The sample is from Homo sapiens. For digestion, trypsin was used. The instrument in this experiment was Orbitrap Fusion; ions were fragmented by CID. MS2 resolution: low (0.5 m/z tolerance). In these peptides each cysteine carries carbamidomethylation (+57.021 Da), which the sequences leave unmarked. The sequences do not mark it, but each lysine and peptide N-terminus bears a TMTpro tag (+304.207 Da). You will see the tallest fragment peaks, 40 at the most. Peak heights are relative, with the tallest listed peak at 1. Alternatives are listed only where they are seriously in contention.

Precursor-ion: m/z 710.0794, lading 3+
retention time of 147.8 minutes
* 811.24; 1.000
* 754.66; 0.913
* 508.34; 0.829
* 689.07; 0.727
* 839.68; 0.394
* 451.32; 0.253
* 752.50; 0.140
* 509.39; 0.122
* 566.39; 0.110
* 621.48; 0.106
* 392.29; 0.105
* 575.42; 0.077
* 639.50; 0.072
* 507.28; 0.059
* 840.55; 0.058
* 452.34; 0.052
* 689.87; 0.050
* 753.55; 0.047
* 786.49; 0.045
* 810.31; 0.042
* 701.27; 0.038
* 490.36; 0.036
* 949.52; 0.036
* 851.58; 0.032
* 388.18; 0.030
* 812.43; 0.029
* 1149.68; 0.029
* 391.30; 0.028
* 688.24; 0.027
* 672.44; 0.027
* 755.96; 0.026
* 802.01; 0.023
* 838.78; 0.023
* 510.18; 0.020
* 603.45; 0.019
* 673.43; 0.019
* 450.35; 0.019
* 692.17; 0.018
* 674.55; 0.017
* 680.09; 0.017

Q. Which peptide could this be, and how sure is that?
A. GDPVIYSLQVMLGK
Match probability: 99%

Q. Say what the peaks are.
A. y1 (451.32); y1 isotope (452.34); y2 (508.34); y2 isotope (509.39); b8-H2O++ (566.39); b8++ (575.42); y3-H2O (603.45); y3 (621.48); b9++ (639.50); b10++ (689.07); y4 (752.50); y4 isotope (753.55); b11++ (754.66); b5 (786.49); b12-H2O++ (802.01); b12++ (811.24); b13++ (839.68); y5 (851.58); b6 (949.52); b8 (1149.68)

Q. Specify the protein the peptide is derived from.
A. Fibronectin type-III domain-containing protein 3A (FNDC3A, Q9Y2H6), residues 1075 to 1088.

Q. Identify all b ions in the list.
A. b5, b6, b8, b9, b10, b11, b12 and b13.

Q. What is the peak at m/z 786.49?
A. m/z 786.49: b5, the first 5 residues (GDPVI), charge 1+.

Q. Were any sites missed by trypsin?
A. It has none.